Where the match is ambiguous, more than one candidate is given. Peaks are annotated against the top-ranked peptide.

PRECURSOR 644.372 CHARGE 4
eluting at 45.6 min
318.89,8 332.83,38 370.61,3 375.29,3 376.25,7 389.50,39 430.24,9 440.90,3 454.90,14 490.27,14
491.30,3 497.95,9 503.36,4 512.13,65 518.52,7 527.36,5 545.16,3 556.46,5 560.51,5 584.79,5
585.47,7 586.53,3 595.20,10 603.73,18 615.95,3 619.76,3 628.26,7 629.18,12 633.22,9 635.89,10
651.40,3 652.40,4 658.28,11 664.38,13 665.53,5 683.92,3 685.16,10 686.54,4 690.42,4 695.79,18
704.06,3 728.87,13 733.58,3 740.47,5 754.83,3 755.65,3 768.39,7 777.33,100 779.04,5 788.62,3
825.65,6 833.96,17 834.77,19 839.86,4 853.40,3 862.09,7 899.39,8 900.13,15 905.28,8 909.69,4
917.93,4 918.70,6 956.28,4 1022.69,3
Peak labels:
376.25,y1 +K(tmt)
490.27,y2 +N
740.47,y4 +HL
685.16,y10^2
728.87,y11^2 +S
833.96,y13^2 +NP
899.39,y14^2 +M
430.24,b2 +(tmt)-SL
527.36,b3 +P
664.38,b4 +H
332.83,b4^2
389.50,b5^2 +L
454.90,b6^2 +M
512.13,b7^2 +N
603.73,b9^2 +PS
917.93,b15^2
658.28,b16^3 +H
695.79,b17^3 or b11-NH3^2
777.33,y12^2 or b5
491.30,y2 13C
665.53,b4 13C
Match: (tmt)-SLPHLMNPSISPAFLHLNK(tmt)
Conf.: near certain
Next best: none
Modifications: a TMT 6/10/11-plex tag on the N-terminus and a TMT 6/10/11-plex tag on K19
Monoisotopic mass: 2573.4558 Da
Intensity explained: 63%
Bonds covered: 12 of 18
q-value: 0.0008
Source protein: Ribonucleoprotein PTB-binding 2 (RAVER2, Q9HCJ3)
Protein positions: 376-394
Neutral mass: 2573.459 Da
Peptide ends: one end was not made by the enzyme
Order taken from the database: S1-L2, I10-L15

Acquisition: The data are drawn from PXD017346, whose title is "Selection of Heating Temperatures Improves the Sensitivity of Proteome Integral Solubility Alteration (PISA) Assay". Sampled organism(s): Homo sapiens. Sample details: material: cell line lysate. The sample was digested using trypsin. The measurements used Orbitrap Fusion as the mass spectrometer and CID for fragmentation. The fragment scans are low resolution (about ±0.5 m/z).